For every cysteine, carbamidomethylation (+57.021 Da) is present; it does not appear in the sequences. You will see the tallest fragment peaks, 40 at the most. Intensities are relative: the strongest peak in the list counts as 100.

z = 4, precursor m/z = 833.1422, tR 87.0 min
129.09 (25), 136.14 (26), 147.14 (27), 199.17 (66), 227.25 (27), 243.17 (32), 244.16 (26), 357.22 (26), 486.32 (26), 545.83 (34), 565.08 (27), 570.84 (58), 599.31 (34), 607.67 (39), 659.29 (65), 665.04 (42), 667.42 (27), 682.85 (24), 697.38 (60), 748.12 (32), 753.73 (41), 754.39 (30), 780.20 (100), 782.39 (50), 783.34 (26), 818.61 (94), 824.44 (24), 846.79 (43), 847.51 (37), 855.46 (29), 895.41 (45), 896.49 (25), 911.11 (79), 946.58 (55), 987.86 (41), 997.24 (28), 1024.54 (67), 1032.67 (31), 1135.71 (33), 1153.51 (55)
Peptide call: DKHM(ox)TADAAAHEVIEGQATALEELDDEYLK [0.99]
Molecular formula: C141H221N37O54S | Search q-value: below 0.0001 | Residues whose order the peaks leave open: D1-V13, D26-L29
Peaks accounted for:
129.09 25 y1-18
136.14 26 immonium Y
147.14 27 y1
199.17 66 n/a
227.25 27 b2-17
243.17 32 n/a
244.16 26 n/a
357.22 26 n/a
486.32 26 n/a
545.83 34 n/a
565.08 27 b16^3+
570.84 58 n/a
599.31 34 n/a
607.67 39 b17^3+
659.29 65 n/a
665.04 42 b19^3+
667.42 27 y5
682.85 24 n/a
697.38 60 b13^2+
748.12 32 n/a
753.73 41 b14^2+
754.39 30 n/a
780.20 100 n/a
782.39 50 y6
783.34 26 y6 isotope
818.61 94 b15^2+
824.44 24 n/a
846.79 43 b16^2+
847.51 37 n/a
855.46 29 n/a
895.41 45 y7
896.49 25 y7 isotope
911.11 79 b17^2+
946.58 55 b18^2+
987.86 41 n/a
997.24 28 b19^2+
1024.54 67 y8
1032.67 31 b20^2+
1135.71 33 n/a
1153.51 55 y9

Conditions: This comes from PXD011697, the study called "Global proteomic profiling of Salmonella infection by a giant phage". Sample conditions: organism: Salmonella enterica serovar Typhimurium; material: cells; medium: M9CA medium with glucose. The peptides come from proteins digested with trypsin. Acquired on Orbitrap Fusion Lumos. Expect fragment mass errors of up to 0.5 m/z.